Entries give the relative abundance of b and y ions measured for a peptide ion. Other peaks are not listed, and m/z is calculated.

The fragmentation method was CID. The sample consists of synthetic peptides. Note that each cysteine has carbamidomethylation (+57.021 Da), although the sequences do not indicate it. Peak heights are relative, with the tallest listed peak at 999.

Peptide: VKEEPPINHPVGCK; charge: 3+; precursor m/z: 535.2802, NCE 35
179.110 1 b3++
182.586 1 y3++
228.171 118 b2
232.120 1 y4++
243.632 1 b4++
280.647 37 y5++
292.158 2 b5++
307.143 6 y2
340.684 17 b6++
357.213 69 b3
364.165 29 y3
397.226 18 b7++
454.248 8 b8++
462.740 6 y8++
463.233 18 y4
486.256 85 b4
522.777 66 b9++
559.792 848 y10++
560.286 999 y5
571.304 7 b10++
583.309 8 b5
620.838 13 b11++
624.314 77 y11++
649.349 7 b12++
680.361 481 b6
688.835 657 y12++
697.345 38 y6
729.364 35 b13++
752.882 44 y13++
793.445 18 b7
811.388 41 y7
907.488 23 b8
924.472 8 y8
1021.525 24 y9
1044.547 12 b9
1118.578 19 y10
1141.600 1 b10
1240.668 1 b11
1247.620 1 y11
1297.690 1 b12
1376.663 1 y12

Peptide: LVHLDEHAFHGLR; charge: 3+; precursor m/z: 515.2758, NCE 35
173.116 6 y3++
175.119 28 y1
213.160 82 b2
232.155 6 b4++
241.645 92 y4++
288.203 17 y2
315.180 45 y5++
345.224 110 y3
350.219 373 b3
354.190 5 b6++
419.228 228 y7++
422.719 183 b7++
458.238 265 b8++
463.303 71 b4
482.283 203 y4
483.749 586 y8++
531.772 48 b9++
541.262 246 y9++
578.330 324 b5
597.804 926 y10++
600.301 78 b10++
629.352 228 y5
666.334 999 y11++
685.354 42 b12++
700.389 148 y6
707.372 64 b6
715.868 47 y12++
837.448 10 y7
844.431 51 b7
915.468 21 b8
966.490 15 y8
1062.537 14 b9
1081.517 10 y9

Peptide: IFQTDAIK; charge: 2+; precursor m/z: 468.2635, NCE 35
147.113 14 y1
260.197 13 y2
261.160 331 b2
331.234 24 y3
338.187 22 y6++
389.218 80 b3
411.721 76 y7++
446.261 28 y4
490.266 9 b4
547.309 200 y5
605.293 13 b5
675.367 999 y6
676.330 218 b6
789.414 43 b7
822.436 138 y7

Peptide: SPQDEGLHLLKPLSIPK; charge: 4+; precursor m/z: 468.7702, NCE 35
147.113 16 y1
179.128 1 y3++
185.092 102 b2
222.644 1 y4++
244.166 110 y2
279.186 4 y5++
299.204 4 y8+++
313.151 11 b3
327.713 204 y6++
357.250 22 y3
382.585 196 y10+++
391.760 28 y7++
406.887 14 b11+++
428.178 151 b4
432.696 102 b8++
439.238 324 b12+++
439.287 324 y12+++
444.282 100 y4
476.933 485 b13+++
489.238 43 b9++
504.844 241 y9++
505.944 26 b14+++
520.643 600 y14+++
543.638 77 b15+++
557.220 999 b5
557.366 999 y5
563.330 534 y15+++
573.374 115 y10++
575.989 63 b16+++
595.680 362 y16+++
609.828 28 b11++
614.242 29 b6
629.916 21 y11++
654.419 155 y6
658.354 141 b12++
658.427 141 y12++
714.896 33 b13++
722.948 64 y13++
727.326 21 b7
758.412 12 b14++
780.461 48 y14++
782.513 14 y7
844.491 5 y15++
863.480 1 b16++
864.385 8 b8
895.598 10 y8
977.469 5 b9
1008.682 1 y9
1090.553 24 b10
1218.648 1 b11
1315.700 1 b12
1315.846 1 y12
1428.785 1 b13
1444.889 1 y13

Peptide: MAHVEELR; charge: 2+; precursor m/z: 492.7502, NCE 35
175.119 23 y1
203.085 6 b2
288.203 227 y2
323.182 4 y5++
340.144 160 b3
349.152 2 b6++
391.711 999 y6++
405.694 2 b7++
417.246 32 y3
427.230 122 y7++
439.212 92 b4
546.288 208 y4
568.255 30 b5
645.357 253 y5
697.297 163 b6
782.416 67 y6
810.381 15 b7
853.453 28 y7

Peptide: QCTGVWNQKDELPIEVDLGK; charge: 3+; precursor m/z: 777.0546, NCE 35
266.160 1 y5++
289.096 19 b2
317.218 89 y3
387.224 4 y7++
390.144 9 b3
432.245 47 y4
435.750 302 y8++
447.166 4 b4
492.292 86 y9++
531.314 80 y5
546.234 20 b5
551.759 6 b9++
609.272 16 b10++
614.327 31 y11++
660.356 106 y6
673.793 36 b11++
678.374 37 y12++
730.335 88 b12++
732.313 27 b6
742.404 47 y13++
773.440 2 y7
799.425 61 y14++
835.404 16 b14++
846.356 13 b7
870.493 999 y8
892.465 413 y15++
899.925 15 b15++
941.999 46 y16++
949.459 15 b16++
970.510 143 y17++
974.415 17 b8
983.577 101 y9
1006.973 12 b17++
1063.515 12 b18++
1092.026 21 b19++
1101.049 24 y19++
1102.510 11 b9
1112.620 69 y10
1217.537 3 b10
1227.647 99 y11
1346.579 3 b11
1355.742 11 y12
1459.663 14 b12
1783.922 1 y15
1798.843 1 b15

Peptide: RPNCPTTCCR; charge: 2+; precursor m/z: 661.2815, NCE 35
254.161 238 b2
335.150 76 y2
349.141 20 y5++
368.204 36 b3
414.195 50 b7++
494.210 49 b8++
495.180 97 y3
528.235 529 b4
583.231 203 y9++
596.228 173 y4
625.287 176 b5
697.276 87 y5
726.335 325 b6
794.328 702 y6
827.383 519 b7
954.359 144 y7
987.414 297 b8
1068.402 211 y8
1147.444 240 b9
1165.455 999 y9

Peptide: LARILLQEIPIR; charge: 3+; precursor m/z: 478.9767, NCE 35
171.118 6 b3++
175.119 24 y1
185.128 15 b2
193.132 58 y3++
249.674 52 y4++
284.202 29 b5++
288.203 18 y2
314.195 29 y5++
340.745 100 b6++
341.230 100 b3
378.224 137 y6++
385.256 999 y3
404.774 379 b7++
434.766 42 y7++
454.314 56 b4
469.295 596 b8++
491.308 7 y8++
498.340 199 y4
525.837 349 b9++
567.398 136 b5
574.364 20 b10++
625.901 75 y10++
627.382 398 y5
661.419 95 y11++
680.482 163 b6
755.441 70 y6
808.540 54 b7
868.525 10 y7
937.583 144 b8
1050.667 10 b9

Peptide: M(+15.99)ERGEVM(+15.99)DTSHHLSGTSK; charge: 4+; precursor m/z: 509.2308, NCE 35
147.113 12 y1
168.100 9 y3++
217.097 13 b3++
234.145 13 y2
240.127 16 y5++
277.085 15 b2
289.487 8 y8+++
296.669 27 y6++
310.129 73 b5++
318.498 7 y9+++
335.193 12 y3
352.181 33 y10+++
359.663 200 b6++
365.198 163 y7++
390.523 50 y11+++
392.214 71 y4
433.181 427 b7++
433.186 427 b3
433.728 427 y8++
435.845 32 b11+++
439.535 428 y12+++
472.558 504 y13+++
477.244 453 y9++
479.246 232 y5
490.208 560 b4
515.572 10 y14+++
519.226 51 b13+++
527.767 332 y10++
534.579 23 y15+++
541.218 33 b9++
548.236 70 b14+++
567.244 56 b15+++
585.281 749 y11++
586.613 282 y16+++
592.330 127 y6
600.926 32 b16+++
619.250 432 b5
629.627 246 y17+++
629.937 246 b17+++
653.264 47 b11++
658.799 999 y12++
708.333 108 y13++
718.319 240 b6
721.793 122 b12++
729.389 50 y7
778.335 13 b13++
801.365 24 y15++
850.362 1 b15++
865.354 16 b7
866.448 6 y8
900.886 2 b16++
943.937 8 y17++
953.480 3 y9
980.381 7 b8
1081.429 1 b9
1168.461 8 b10
1169.555 3 y11

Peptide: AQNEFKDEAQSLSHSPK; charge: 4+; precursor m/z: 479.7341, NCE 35
147.113 15 y1
166.102 153 y3++
200.103 536 b2
223.462 5 y6+++
234.632 37 y4++
244.166 165 y2
252.473 9 y7+++
278.148 100 y5++
295.159 17 y8+++
314.146 68 b3
318.838 9 y9+++
331.198 125 y3
334.690 49 y6++
359.680 34 b6++
378.206 206 y7++
400.195 145 y11+++
417.193 125 b7++
442.235 116 y8++
442.893 511 y12+++
443.188 511 b4
468.257 271 y4
481.714 4 b8++
517.233 135 b9++
529.246 557 b14+++
534.930 278 y14+++
542.275 151 y10++
555.289 517 y5
558.257 95 b15+++
581.262 62 b10++
590.257 77 b5
590.608 77 b16+++
599.789 433 y11++
615.631 999 y16+++
624.778 749 b11++
663.836 214 y12++
668.373 201 y6
681.320 17 b12++
718.352 30 b6
724.836 17 b13++
737.370 477 y13++
755.405 238 y7
793.366 18 b14++
801.892 25 y14++
833.379 14 b7
836.882 8 b15++
858.913 11 y15++
883.463 10 y8
885.408 3 b16++
954.500 1 y9
962.421 32 b8
1033.458 12 b9
1083.543 2 y10
1161.517 3 b10

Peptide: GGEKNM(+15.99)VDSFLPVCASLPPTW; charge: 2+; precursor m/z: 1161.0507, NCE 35
372.188 7 b4
403.198 41 y3
486.231 30 b5
500.250 999 y4
541.235 18 b10++
597.777 16 b11++
613.334 47 y5
633.266 23 b6
646.303 22 b12++
700.366 36 y6
732.334 58 b7
771.404 37 y7
775.853 33 b14++
811.371 28 b15++
847.361 126 b8
854.887 22 b16++
911.429 45 b17++
931.434 95 y8
934.393 75 b9
959.956 66 b18++
1030.503 132 y9
1059.006 66 b20++
1081.462 203 b10
1104.029 33 y19++
1127.555 662 y10
1194.546 667 b11
1240.639 135 y11
1291.599 35 b12
1387.708 42 y12
1390.667 146 b13
1474.740 72 y13
1550.698 45 b14
1589.767 26 y14
1621.735 47 b15
1688.835 10 y15
1708.767 52 b16
1821.851 770 b17
1918.904 14 b18
1949.914 7 y17

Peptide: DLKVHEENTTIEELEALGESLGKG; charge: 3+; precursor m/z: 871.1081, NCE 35
261.156 24 y3
297.174 2 b5++
324.172 3 y7++
357.213 5 b3
374.240 38 y4
416.232 3 y9++
426.217 11 b7++
456.282 13 b4
461.272 84 y5
483.238 13 b8++
533.762 8 b9++
537.295 9 y11++
584.286 35 b10++
590.314 85 y6
593.341 18 b5
640.828 93 b11++
647.336 445 y7
666.338 13 y13++
705.349 103 b12++
722.383 17 b6
760.420 176 y8
769.870 114 b13++
773.404 13 y15++
826.412 273 b14++
831.457 152 y9
851.426 18 b7
890.934 194 b15++
926.452 333 b16++
945.471 8 y18++
960.500 153 y10
965.469 21 b8
982.994 999 b17++
1009.992 9 y19++
1011.505 224 b18++
1066.516 32 b9
1073.584 52 y11
1076.026 350 b19++
1078.521 20 y20++
1119.542 225 b20++
1167.564 271 b10
1176.084 698 b21++
1202.626 30 y12
1204.595 645 b22++
1248.645 1 y23++
1268.642 7 b23++
1280.648 21 b11
1331.669 33 y13
1409.691 8 b12
1444.753 6 y14
1538.733 6 b13
1545.801 4 y15
1646.848 1 y16
1651.817 1 b14
1780.860 1 b15
1851.897 1 b16
1964.981 1 b17

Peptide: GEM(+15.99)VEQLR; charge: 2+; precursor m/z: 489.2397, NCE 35
175.119 113 y1
187.071 51 b2
273.156 1 y4++
288.203 154 y2
334.107 178 b3
396.208 999 y6++
416.262 189 y3
433.175 151 b4
460.729 24 y7++
545.304 397 y4
562.218 113 b5
644.373 392 y5
690.276 102 b6
791.408 203 y6
803.360 184 b7

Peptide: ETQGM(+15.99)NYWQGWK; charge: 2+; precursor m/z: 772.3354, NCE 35
231.098 3 b2
333.192 126 y2
359.156 16 b3
390.214 715 y3
416.178 10 b4
434.211 2 y6++
491.233 4 y7++
518.272 579 y4
563.213 37 b5
564.750 36 y8++
593.261 152 y9++
657.290 687 y10++
677.256 40 b6
704.352 999 y5
707.814 90 y11++
840.319 93 b7
867.415 396 y6
981.458 725 y7
1026.399 89 b8
1128.493 132 y8
1154.457 150 b9
1185.515 619 y9
1211.479 39 b10
1313.573 29 y10
1397.558 186 b11